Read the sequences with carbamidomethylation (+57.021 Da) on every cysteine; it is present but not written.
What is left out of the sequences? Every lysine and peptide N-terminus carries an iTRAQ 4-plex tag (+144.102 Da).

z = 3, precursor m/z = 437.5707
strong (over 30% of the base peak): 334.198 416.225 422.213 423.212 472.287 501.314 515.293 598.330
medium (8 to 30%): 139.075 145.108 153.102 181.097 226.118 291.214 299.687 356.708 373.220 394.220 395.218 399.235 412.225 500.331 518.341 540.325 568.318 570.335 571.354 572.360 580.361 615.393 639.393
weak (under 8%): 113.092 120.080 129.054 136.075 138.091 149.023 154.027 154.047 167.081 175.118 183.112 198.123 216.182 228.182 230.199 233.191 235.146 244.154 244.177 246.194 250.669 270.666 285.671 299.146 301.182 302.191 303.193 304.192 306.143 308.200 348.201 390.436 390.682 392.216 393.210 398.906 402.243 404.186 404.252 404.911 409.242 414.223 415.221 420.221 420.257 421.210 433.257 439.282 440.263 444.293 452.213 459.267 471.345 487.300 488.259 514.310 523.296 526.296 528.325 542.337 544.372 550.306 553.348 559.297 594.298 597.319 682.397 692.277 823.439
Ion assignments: cleaved tag (145.108) | a1 (216.182) | b1 (244.177) | y1 (291.214) | y4-NH3^2 (299.687) | y4^2 (308.200) | precursor-H3PO4^3 (404.911) | b3 (416.225) | a4 (487.300) | y3-H2O (500.331) | y3-NH3 (501.314) | b4 (515.293) | y3 (518.341) | b5-H3PO4 (598.330) | y4 (615.393) | b7-H3PO4 (823.439)
Top hit: VGDVT[Phospho]PQVK
Est. probability: 99%
Theoretical neutral mass: 1309.6887 Da | Share of listed intensity explained: 44% | Backbone bonds with an ion: 6 of 8 | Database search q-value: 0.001 | Protein: Treacle protein (TCOF1, Q13428) | Organism: Homo sapiens | Precursor neutral mass: 1309.690 Da | Order not fixed by the main ion series: G2-D3, Q7-V8

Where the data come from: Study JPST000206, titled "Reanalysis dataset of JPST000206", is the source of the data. Organism: Homo sapiens. Digestion enzyme: trypsin. Instrument for these spectra: LTQ Orbitrap Velos.